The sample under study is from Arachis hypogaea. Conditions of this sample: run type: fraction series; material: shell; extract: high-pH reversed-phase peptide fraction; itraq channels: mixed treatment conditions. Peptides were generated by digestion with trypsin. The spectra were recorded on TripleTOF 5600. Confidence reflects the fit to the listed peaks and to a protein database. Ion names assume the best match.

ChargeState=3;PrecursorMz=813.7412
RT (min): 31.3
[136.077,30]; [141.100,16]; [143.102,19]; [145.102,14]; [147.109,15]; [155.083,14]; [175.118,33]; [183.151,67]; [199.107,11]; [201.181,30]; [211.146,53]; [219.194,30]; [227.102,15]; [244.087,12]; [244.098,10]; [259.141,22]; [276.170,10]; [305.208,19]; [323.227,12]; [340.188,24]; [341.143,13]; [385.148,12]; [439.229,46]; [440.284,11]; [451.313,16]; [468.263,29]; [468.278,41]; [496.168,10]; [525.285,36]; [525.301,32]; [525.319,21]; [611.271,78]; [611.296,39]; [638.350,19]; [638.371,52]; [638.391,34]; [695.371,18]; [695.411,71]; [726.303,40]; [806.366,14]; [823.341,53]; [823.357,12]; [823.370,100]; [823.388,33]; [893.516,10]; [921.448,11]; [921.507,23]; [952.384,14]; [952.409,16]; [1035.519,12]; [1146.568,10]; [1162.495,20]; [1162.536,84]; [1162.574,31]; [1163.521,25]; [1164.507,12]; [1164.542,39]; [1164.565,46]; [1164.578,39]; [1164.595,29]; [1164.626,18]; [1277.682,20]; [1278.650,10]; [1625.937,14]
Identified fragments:
mz,ion
175.118,y(1) +R
276.170,y(2) +T
439.229,y(3) +Y
611.271,y(5) +GD
726.303,y(6) +N[Deamidated]
823.357,y(7) +P
952.409,y(8) +E
1162.536,y(10) +PL
468.278,b(1) +[iTRAQ8plex]-Y
525.301,b(2) +G
638.391,b(3) +L
695.411,b(4) +G
921.507,b(6) +PE
1164.578,b(8) +NE
1277.682,b(9) +L
259.141,y(2)-NH3
1146.568,b(8)-H2O
440.284,a(1)
340.188,int(ELP)
136.077,imm. Y
Putative peptide: [iTRAQ8plex]-YGLGPENELPLEPN[Deamidated]GDYTR (prob. 98%)
PTMs: an iTRAQ 8-plex tag on the N-terminus and deamidation on N14 | Molecular formula: C101[13C]7H163N26[15N]O37 | Calculated monoisotopic mass: 2438.1908 Da | Mass error: +4.5 ppm | Cleavages seen: 14 of 18 | Precursor neutral mass: 2438.202 Da | Residues the ladder does not order: P5-E6, N7-E8, P10-L11, G15-D16